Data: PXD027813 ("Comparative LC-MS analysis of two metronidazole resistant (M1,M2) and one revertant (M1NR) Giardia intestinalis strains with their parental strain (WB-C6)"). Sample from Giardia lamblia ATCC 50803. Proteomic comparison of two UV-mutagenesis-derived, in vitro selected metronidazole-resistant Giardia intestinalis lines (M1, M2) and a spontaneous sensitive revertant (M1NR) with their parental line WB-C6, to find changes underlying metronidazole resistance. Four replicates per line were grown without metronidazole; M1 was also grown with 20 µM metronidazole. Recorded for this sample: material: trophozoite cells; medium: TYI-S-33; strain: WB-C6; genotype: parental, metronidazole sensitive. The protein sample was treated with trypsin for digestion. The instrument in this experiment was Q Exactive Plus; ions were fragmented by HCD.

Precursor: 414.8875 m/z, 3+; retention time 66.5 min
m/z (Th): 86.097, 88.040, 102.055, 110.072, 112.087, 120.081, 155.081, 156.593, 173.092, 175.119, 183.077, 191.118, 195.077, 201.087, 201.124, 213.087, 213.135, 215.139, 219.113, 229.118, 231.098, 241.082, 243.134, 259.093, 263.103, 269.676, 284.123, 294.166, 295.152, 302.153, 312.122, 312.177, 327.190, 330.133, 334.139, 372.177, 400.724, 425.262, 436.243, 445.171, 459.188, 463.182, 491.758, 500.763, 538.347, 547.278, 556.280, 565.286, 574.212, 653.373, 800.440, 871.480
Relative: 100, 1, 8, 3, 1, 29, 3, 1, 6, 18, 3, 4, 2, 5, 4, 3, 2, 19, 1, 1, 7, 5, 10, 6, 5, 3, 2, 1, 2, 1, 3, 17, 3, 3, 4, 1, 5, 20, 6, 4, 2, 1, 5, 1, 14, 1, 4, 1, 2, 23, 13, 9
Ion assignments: y1 (175.12) | y2 (312.18) | y2++ (156.59) | y3 (425.26) | y3++ (213.14) | y4 (538.35) | y4++ (269.68) | y5 (653.37) | y5++ (327.19) | y6 (800.44) | y6++ (400.72) | y7 (871.48) | y7++ (436.24) | y8++ (500.76) | y9++ (565.29) | b2 (243.13) | b3 (372.18) | y2-H2O (294.17) | y2-NH3 (295.15) | y8-H2O++ (491.76) | y9-H2O++ (556.28) | a2 (215.14) | internal-EA-CO (173.09) | internal-EA-H2O (183.08) | internal-AF-CO (191.12) | internal-EA (201.09) | internal-DL-CO (201.12) | internal-AF (219.11) | internal-DL (229.12) | internal-EE-CO (231.10) | internal-EE-H2O (241.08) | internal-EE (259.09) | internal-FD (263.10) | internal-AFD (334.14) | internal-EAFD (463.18) | L/I immonium (86.10) | D immonium (88.04) | E immonium (102.06) | H immonium (110.07) | R-NH3 immonium (112.09) | F immonium (120.08)
Peptide call: IEEAFDLLHR (99%)
Modified residues: none; Elemental formula: C56H87N15O17; Mass error: +0.2 ppm; Share of listed intensity explained: 94%; Backbone bonds with an ion: 9 of 9; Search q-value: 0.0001; Residues whose order the peaks leave open: none